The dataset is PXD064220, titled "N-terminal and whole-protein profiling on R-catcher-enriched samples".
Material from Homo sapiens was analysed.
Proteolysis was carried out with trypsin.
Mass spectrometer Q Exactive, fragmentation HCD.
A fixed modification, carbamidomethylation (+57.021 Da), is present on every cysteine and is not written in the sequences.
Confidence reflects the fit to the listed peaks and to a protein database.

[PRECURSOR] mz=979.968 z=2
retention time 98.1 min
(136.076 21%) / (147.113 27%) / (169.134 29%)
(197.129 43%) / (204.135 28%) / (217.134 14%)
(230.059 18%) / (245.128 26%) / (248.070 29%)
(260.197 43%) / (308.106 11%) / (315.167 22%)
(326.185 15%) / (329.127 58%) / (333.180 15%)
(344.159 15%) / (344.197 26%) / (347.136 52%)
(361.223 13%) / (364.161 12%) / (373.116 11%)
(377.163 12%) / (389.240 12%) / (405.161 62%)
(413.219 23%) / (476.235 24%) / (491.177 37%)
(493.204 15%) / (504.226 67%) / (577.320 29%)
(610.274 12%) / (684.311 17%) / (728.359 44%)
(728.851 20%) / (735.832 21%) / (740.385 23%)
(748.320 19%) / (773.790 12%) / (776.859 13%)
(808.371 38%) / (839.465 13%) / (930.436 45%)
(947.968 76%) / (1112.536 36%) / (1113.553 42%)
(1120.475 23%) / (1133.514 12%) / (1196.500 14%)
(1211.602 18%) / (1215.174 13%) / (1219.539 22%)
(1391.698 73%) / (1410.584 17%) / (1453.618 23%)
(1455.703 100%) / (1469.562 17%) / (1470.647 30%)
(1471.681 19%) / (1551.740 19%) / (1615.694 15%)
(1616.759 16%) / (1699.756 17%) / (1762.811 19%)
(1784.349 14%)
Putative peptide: VPFCPM(ox)VGSEVYSTEIK [secure, 99%]
Modified residues: oxidation on M6 | Formula: C87H135N19O28S2 | Calculated mass: 1957.9165 Da | Source protein: RuvB-like 1 (RUVBL1, Q9Y265) | Neutral mass: 1957.921 Da
Assignments:
147.113: y1 +K
260.197: y2 +I
389.240: y3 +E
577.320: y5 +ST
740.385: y6 +Y
839.465: y7 +V
1112.536: y10 +GSE
1211.602: y11 +V
1455.703: y13 +PM(ox)
728.359: y13^2+
808.371: y14^2+ +C
1762.811: y15 +F
930.436: y16^2+ +P
197.129: b2 +VP
344.197: b3 +F
504.226: b4 +C
748.320: b6 +PM(ox)
1120.475: b10
1219.539: b11 +V
1699.756: b15
476.235: y8-NH3^2+
1391.698: y13-CH4SO
1551.740: y14-CH4SO
326.185: b3-H2O
169.134: a2
947.968: precursor-CH4SO^2+
217.134: int. PF-CO
245.128: int. PF
308.106: int. FC
405.161: int. PFC
136.076: immonium Y